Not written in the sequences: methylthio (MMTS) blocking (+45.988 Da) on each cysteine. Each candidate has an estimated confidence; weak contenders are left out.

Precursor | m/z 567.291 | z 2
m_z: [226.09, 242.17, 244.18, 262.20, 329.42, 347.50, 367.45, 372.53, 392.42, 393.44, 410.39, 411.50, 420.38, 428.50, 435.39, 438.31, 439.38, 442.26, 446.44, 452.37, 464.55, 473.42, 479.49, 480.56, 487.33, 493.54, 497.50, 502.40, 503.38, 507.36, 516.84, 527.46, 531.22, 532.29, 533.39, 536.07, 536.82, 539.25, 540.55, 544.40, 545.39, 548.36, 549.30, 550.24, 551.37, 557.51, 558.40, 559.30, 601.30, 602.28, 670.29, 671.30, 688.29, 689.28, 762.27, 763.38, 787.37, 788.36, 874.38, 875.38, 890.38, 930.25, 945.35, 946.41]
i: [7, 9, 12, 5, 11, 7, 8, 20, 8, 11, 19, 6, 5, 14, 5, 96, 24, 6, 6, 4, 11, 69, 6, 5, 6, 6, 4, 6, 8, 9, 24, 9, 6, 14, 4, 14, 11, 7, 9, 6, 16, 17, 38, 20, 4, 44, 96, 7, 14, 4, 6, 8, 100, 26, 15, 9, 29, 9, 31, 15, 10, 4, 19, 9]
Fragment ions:
| m/z | ion |
|---|---|
| 244.18 | y2 +PK |
| 487.33 | y4 +DK |
| 601.30 | y5 +N |
| 688.29 | y6 +S |
| 787.37 | y7 +V |
| 874.38 | y8 +S |
| 945.35 | y9 +A |
| 473.42 | y9++ |
| 516.84 | y10++ +S |
| 762.27 | b8 |
| 890.38 | b9 +K |
| 226.09 | y2-H2O |
| 670.29 | y6-H2O |
| 671.30 | y6-NH3 |
| 558.40 | precursor-H2O++ |
| 602.28 | y5 iso1 |
| 689.28 | y6 iso1 |
| 763.38 | b8 iso1 |
| 788.36 | y7 iso1 |
| 875.38 | y8 iso1 |
| 946.41 | y9 iso1 |
Peptide: TSASVSNDKPK
Match probability: 99%
Molecular formula: C46H80N14O19
Calculated monoisotopic mass: 1132.5724 Da
Share of listed intensity explained: 48%
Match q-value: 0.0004
Protein match: Agenet-like domain-containing protein (BEMITA_LOCUS2361, A0A9N9ZZB3)
Residues: 657-667
Measured neutral mass: 1132.567 Da
Order not fixed by the main ion series: P10-K11

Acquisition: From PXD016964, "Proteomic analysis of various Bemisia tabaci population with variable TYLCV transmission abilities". Material from Bemisia tabaci was analysed. Recorded for this sample: material: whole adult insects; medium: cotton seedlings. The sample was digested using trypsin. The spectra were recorded on LTQ Orbitrap Velos. Fragment tolerance: 0.5 m/z.